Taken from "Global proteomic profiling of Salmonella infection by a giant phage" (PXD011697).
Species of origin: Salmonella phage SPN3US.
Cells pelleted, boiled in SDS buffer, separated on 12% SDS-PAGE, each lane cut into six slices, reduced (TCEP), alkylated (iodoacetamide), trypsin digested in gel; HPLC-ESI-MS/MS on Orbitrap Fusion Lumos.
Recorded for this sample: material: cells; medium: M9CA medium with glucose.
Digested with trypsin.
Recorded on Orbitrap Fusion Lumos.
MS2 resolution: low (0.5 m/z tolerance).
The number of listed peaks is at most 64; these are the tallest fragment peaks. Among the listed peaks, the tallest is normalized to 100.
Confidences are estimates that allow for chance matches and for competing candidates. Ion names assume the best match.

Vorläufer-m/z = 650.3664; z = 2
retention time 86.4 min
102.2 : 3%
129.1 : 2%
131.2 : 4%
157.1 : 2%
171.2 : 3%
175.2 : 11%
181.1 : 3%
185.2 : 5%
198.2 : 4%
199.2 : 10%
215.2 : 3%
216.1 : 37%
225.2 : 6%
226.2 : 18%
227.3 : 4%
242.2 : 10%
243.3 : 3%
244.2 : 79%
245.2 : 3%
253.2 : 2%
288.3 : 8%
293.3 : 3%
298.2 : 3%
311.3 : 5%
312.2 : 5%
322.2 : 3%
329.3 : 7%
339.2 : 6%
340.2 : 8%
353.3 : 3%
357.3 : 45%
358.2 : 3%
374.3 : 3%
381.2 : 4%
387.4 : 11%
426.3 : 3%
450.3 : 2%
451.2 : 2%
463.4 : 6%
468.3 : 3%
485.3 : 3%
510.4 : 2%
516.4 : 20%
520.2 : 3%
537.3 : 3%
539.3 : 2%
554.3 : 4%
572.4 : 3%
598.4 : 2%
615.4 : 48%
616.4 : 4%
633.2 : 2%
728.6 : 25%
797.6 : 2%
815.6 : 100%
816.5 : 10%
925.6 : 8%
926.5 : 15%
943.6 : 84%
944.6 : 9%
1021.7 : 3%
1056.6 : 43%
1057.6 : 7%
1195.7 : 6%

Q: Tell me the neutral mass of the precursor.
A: 1298.718 Da, calculated as (m/z − 1.00728) × 2.

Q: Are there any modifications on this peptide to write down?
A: None.

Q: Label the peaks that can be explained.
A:
mz,ion
175.2,y_1
288.3,y_2
387.4,y_3
516.4,y_4
615.4,y_5
728.6,y_6
815.6,y_7
943.6,y_8
1056.6,y_9
244.2,b_2
357.3,b_3
485.3,b_4
572.4,b_5
157.1,y_1-H2O
598.4,y_5-NH3
797.6,y_7-H2O
925.6,y_8-H2O
926.5,y_8-NH3
226.2,b_2-H2O
339.2,b_3-H2O
340.2,b_3-NH3
468.3,b_4-NH3
554.3,b_5-H2O
216.1,a_2
329.3,a_3
358.2,b_3+i
616.4,y_5+i
816.5,y_7+i
944.6,y_8+i
1057.6,y_9+i

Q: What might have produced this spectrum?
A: NELQSIVEVLR
Estimated confidence: 0.99